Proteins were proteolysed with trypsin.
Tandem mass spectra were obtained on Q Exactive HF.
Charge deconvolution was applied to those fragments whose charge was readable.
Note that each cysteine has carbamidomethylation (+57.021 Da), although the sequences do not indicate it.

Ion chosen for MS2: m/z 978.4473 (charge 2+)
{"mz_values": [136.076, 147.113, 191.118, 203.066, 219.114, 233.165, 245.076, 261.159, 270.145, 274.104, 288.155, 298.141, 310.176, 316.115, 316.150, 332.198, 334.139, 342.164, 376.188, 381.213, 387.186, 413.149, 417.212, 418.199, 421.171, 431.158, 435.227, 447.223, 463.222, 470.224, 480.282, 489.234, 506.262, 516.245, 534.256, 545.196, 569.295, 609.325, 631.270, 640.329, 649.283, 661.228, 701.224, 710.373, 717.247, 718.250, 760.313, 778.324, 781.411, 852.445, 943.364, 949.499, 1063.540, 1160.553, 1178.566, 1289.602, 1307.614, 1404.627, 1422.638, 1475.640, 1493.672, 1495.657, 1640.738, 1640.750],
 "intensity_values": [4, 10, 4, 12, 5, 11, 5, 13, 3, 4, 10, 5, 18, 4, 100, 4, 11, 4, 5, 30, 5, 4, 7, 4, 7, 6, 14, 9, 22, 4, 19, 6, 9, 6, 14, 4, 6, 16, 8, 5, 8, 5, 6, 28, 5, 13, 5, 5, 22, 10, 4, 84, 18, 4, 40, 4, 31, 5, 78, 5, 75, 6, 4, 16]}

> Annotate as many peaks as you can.
147.113 (y1 +K) | 310.176 (y2 +Y) | 381.213 (y3 +A) | 480.282 (y4 +V) | 609.325 (y5 +E) | 710.373 (y6 +T) | 781.411 (y7 +A) | 852.445 (y8 +A) | 949.499 (y9 +P) | 1063.540 (y10 +N) | 1178.566 (y11 +S(fo)) | 1307.614 (y12 +E) | 1422.638 (y13 +D) | 1493.672 (y14 +A) | 1640.750 (y15 +F) | 203.066 (b2 +SD) | 316.150 (b3 +L) | 463.222 (b4 +F) | 534.256 (b5 +A) | 649.283 (b6 +D) | 778.324 (b7 +E) | 1160.553 (y11-H2O) | 1289.602 (y12-H2O) | 1404.627 (y13-H2O) | 298.141 (b3-H2O) | 516.245 (b5-H2O) | 631.270 (b6-H2O) | 760.313 (b7-H2O) | 288.155 (a3) | 435.227 (a4) | 506.262 (a5) | 191.118 (int(FA-CO)) | 219.114 (int(FA)) | 233.165 (int(LF-CO)) | 245.076 (int(DE)) | 261.159 (int(LF)) | 316.115 (int(ADE)) | 332.198 (int(LFA)) | 334.139 (int(FAD)) | 376.188 (int(DLF)) | 447.223 (int(DLFA)) | 470.224 (int(PAATE)) | 569.295 (int(PAATEV)) | 136.076 (Y immonium)

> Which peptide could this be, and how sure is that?
SDLFADES(fo)NPAATEVAYK
Confidence in the match: 0.90

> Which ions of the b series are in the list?
b2, b3, b4, b5, b6 and b7.